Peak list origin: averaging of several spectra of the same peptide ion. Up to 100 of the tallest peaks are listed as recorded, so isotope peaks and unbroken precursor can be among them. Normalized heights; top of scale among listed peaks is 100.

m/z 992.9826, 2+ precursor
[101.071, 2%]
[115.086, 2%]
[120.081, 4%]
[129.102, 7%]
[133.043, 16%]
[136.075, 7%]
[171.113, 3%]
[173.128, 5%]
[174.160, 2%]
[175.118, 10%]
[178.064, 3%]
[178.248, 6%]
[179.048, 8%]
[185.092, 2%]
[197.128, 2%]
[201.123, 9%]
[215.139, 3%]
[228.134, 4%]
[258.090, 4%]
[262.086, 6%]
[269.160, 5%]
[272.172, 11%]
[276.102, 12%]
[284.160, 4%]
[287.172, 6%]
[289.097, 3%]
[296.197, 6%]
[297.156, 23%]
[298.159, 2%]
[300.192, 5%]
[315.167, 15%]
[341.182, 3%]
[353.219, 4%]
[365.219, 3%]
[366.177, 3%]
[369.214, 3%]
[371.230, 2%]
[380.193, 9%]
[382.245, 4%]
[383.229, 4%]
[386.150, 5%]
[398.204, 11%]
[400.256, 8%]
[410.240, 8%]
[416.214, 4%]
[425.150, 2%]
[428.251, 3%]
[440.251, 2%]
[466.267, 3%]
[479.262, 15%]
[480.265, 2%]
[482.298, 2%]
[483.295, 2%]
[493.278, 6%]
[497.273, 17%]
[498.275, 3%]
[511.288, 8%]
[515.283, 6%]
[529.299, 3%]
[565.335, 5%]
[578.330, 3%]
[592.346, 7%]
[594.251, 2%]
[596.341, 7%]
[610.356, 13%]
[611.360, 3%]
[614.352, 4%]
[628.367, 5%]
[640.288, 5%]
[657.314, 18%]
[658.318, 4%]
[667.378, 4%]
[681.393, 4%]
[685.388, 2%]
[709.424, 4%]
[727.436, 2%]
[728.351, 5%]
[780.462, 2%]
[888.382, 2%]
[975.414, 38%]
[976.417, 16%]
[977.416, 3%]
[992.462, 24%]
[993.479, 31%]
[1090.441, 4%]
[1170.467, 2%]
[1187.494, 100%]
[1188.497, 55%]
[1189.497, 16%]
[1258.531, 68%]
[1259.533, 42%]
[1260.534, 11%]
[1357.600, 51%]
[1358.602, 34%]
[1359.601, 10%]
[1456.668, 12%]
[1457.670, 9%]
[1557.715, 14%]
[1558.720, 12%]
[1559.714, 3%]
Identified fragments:
175.118  y1 +R
272.172  y2 +P
657.314  y5 +PC(+57.02)Q
728.351  y6 +A
888.382  y7 +C(+57.02)
975.414  y8 +S
1090.441  y9 +D
1187.494  y10 +P
594.251  y10^2
1258.531  y11 +A
1357.600  y12 +V
1456.668  y13 +V
1557.715  y14 +T
171.113  b2 +IG
228.134  b3 +G
315.167  b4 +S
428.251  b5 +I
529.299  b6 +T
628.367  b7 +V
727.436  b8 +V
640.288  y5-NH3
1170.467  y10-NH3
297.156  b4-H2O
410.240  b5-H2O
511.288  b6-H2O
610.356  b7-H2O
709.424  b8-H2O
780.462  b9-H2O
287.172  a4
400.256  a5
173.128  internal-SI-CO
197.128  internal-IT-H2O
201.123  internal-SI
215.139  internal-IT
258.090  internal-PC(+57.02)
289.097  internal-C(+57.02)Q
300.192  internal-TVV
371.230  internal-TVVA
386.150  internal-PC(+57.02)Q
101.071  immonium Q
133.043  immonium C(cam)
298.159  b4-H2O iso1
611.360  b7-H2O iso1
658.318  y5 iso1
976.417  y8 iso1
977.416  y8 iso2
1188.497  y10 iso1
1189.497  y10 iso2
1259.533  y11 iso1
1260.534  y11 iso2
1358.602  y12 iso1
1359.601  y12 iso2
1457.670  y13 iso1
1558.720  y14 iso1
1559.714  y14 iso2
First choice: IGGSITVVAPDSC(+57.02)APC(+57.02)QPR [almost certain, 99%]
PTMs: carbamidomethylation on C13 and carbamidomethylation on C16; Matched intensity: 73%; Protein match: Keratin, type II cuticular Hb5 (KRT85, P78386); Position in protein: 474-492; Stretches of unproven order: I1-G2, P15-Q17

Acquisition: The specimen is from Homo sapiens. Fragment ions were generated by HCD.